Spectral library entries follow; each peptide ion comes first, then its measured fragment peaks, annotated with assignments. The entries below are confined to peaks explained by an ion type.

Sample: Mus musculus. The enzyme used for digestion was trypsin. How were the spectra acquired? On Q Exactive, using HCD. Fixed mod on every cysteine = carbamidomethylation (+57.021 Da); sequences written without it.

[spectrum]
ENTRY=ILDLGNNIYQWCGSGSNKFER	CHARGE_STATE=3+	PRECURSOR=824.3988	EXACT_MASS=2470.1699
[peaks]
133.0429 (4.8) <imm. C(cam)>;
136.0753 (20.7) <imm. Y>;
159.0914 (14.8) <imm. W>;
175.1187 (19.4) <y1>;
199.1803 (100.0) <a2>;
201.1232 (28.0) <int LD-CO>;
227.1748 (43.3) <b2>;
229.0927 (11.0) <int NN>;
229.1179 (17.8) <int LD>;
286.1118 (13.1) <int GNN>;
292.1287 (11.6) <int YQ>;
304.1613 (12.3) <y2>;
342.2037 (74.8) <b3>;
399.1954 (13.6) <int LGNN>;
451.2294 (17.0) <y3>;
579.3243 (5.7) <y4>;
664.2984 (6.6) <y11 2+>;
719.8173 (5.3) <y12-NH3 2+>;
723.3705 (7.9) <b7-NH3>;
728.3234 (4.8) <y12 2+>;
740.3909 (6.0) <b7>;
780.3990 (5.0) <y6>;
809.8584 (10.7) <y13 2+>;
837.4168 (16.6) <y7>;
923.4189 (6.7) <y15 2+>;
924.4504 (12.1) <y8>;
981.4715 (43.7) <y9>;
1008.9540 (12.6) <y17 2+>;
1114.5051 (6.5) <y19-NH3 2+>;
1123.0092 (10.1) <y19 2+>;
1141.5070 (50.8) <y10>;
1327.5845 (61.0) <y11>;
1438.6201 (6.5) <y12-NH3>;
1455.6399 (31.9) <y12>;
1618.7084 (42.5) <y13>
Certainty: confident